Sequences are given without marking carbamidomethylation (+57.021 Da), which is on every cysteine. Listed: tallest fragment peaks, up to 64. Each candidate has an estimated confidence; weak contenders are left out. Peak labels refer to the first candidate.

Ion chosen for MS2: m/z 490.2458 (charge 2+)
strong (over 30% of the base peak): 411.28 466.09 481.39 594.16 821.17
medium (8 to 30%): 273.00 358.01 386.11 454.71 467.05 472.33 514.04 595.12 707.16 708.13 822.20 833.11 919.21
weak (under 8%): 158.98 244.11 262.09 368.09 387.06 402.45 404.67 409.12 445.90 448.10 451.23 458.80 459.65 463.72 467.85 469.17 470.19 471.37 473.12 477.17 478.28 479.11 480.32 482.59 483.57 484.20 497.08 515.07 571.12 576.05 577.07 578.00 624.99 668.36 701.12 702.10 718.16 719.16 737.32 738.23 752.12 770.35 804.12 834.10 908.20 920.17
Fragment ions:
  262.09 y2
  409.12 y3
  466.09 y4
  594.16 y5
  707.16 y6
  821.17 y7
  411.28 y7^2+
  908.20 y8
  454.71 y8^2+
  158.98 b2
  273.00 b3
  386.11 b4
  514.04 b5
  571.12 b6
  718.16 b7
  833.11 b8
  448.10 y4-18
  576.05 y5-18
  577.07 y5-17
  368.09 b4-18
  497.08 b5-17
  701.12 b7-17
  358.01 a4
  481.39 precursor-18^2+
  387.06 b4 isotope
  467.05 y4 isotope
  515.07 b5 isotope
  578.00 y5-17 isotope
  595.12 y5 isotope
  702.10 b7-17 isotope
  708.13 y6 isotope
  719.16 b7 isotope
  822.20 y7 isotope
  834.10 b8 isotope
Proposed peptide: ASNLQGFDK (confident)
Molecular formula: C42H66N12O15 | Monoisotopic mass: 978.4771 Da | Precursor mass error: -0.0 ppm | Bonds covered: 8 of 8 | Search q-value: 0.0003 | Residues whose order the peaks leave open: none

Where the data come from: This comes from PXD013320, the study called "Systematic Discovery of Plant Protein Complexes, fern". The specimen is from Ceratopteris richardii. Proteins were proteolysed with trypsin. The instrument in this experiment was Orbitrap Fusion. Fragments were measured at unit resolution, so match them within 0.5 m/z.